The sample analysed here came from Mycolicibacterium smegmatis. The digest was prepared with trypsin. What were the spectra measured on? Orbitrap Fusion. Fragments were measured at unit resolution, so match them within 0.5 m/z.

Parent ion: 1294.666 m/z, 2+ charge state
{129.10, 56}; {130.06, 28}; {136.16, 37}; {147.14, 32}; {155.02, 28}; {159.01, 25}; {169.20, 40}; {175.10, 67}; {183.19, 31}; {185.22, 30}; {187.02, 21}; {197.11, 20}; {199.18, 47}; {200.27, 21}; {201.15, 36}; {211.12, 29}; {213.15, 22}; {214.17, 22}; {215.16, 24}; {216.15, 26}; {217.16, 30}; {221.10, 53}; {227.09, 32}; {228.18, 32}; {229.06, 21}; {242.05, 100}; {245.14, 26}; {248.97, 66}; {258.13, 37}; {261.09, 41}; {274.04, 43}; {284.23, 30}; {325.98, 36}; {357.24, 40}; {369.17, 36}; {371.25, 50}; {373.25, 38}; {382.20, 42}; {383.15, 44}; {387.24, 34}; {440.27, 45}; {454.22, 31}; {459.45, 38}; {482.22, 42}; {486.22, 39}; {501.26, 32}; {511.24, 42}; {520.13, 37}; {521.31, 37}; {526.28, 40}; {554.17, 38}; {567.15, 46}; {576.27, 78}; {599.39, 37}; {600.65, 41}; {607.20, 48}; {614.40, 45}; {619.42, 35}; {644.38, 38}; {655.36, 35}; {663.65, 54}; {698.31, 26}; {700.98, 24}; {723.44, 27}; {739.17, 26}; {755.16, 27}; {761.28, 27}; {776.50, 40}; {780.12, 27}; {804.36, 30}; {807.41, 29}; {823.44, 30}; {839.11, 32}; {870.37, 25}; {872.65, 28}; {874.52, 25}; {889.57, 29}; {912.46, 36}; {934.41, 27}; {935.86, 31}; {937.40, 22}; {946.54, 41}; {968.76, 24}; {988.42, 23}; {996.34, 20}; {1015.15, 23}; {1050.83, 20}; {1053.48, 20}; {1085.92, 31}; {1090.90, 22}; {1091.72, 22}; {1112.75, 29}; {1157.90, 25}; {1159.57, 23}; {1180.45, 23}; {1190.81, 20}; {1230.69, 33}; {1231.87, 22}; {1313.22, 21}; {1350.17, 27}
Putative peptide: TFLQYFDVGIADASNGLISTQVTK
P(correct): 90%
Modifications: none; Molecular formula: C117H182N28O38; Bond coverage: 7 of 23; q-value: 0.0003; Measured neutral mass: 2587.317 Da; Order taken from the database: T1-F2, L3-Y5, F6-N15, I18-S19, T20-T23
Assigned peaks: 129.10 = y1-H2O | 136.16 = immonium Y | 147.14 = y1 | 221.10 = a2 | 248.97 = b2 | 576.27 = y5 | 776.50 = y7 | 889.57 = y8 | 946.54 = y9 | 968.76 = y19++ | 996.34 = b8-H2O | 1053.48 = b9-H2O